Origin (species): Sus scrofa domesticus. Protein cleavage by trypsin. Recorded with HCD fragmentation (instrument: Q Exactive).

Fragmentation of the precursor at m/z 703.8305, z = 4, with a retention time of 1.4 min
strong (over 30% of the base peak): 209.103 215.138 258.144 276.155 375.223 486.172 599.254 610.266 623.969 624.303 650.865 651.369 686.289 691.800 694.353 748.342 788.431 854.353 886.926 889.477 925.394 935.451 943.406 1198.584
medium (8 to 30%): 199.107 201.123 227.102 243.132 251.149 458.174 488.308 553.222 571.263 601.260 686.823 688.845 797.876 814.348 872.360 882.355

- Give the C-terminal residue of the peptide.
  Lysine, written K.

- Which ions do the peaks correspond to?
  m/z 276.155: y2+ +EK
m/z 375.223: y3+ +V
m/z 488.308: y4+ +I
m/z 651.369: y5+ +Y
m/z 788.431: y6+ +H
m/z 889.477: y7+ +T
m/z 886.926: y16++
m/z 935.451: y17++ +P
m/z 623.969: y17+++
m/z 486.172: b4+
m/z 599.254: b5+ +I
m/z 686.289: b6+ +S
m/z 872.360: b7+ +W
m/z 943.406: b8+ +A
m/z 258.144: y2-H2O+
m/z 854.353: b7-H2O+
m/z 925.394: b8-H2O+
m/z 571.263: a5+
m/z 199.107: internal-PE-CO
m/z 201.123: internal-IS
m/z 227.102: internal-PE
m/z 251.149: internal-HI
m/z 553.222: internal-PPEND
m/z 624.303: y17+++ 13C

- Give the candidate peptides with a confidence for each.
  TSC[+57.0215]HISWAPPENDGGSQVTHYIVEK (0.99)